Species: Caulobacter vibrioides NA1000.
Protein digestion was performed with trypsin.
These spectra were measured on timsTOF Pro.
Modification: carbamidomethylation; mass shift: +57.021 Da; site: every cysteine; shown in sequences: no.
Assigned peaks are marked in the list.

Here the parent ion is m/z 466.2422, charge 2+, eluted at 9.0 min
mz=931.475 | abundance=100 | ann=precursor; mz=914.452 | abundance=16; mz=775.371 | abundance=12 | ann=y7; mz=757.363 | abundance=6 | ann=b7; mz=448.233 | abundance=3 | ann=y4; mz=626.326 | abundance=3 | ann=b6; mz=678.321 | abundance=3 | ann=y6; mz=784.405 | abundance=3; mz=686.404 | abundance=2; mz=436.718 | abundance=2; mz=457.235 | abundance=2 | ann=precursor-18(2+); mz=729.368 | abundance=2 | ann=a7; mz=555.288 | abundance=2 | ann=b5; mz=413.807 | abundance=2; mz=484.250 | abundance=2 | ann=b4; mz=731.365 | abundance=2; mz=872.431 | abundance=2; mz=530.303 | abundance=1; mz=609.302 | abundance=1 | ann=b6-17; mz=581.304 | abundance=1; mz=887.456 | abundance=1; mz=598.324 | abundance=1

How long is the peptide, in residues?
Residues: 8.

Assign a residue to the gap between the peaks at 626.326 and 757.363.
Gap 131.037: methionine (M), residue mass 131.040.

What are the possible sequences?
1. RPTEAAMR | firm, 99%

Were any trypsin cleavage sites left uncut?
None were missed.

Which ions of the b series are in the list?
b4, b5, b6 and b7.

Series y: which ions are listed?
y4, y6 and y7.

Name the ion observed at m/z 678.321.
The ion at m/z 678.321 is y6, corresponding to the last 6 residues (TEAAMR), charge 1+.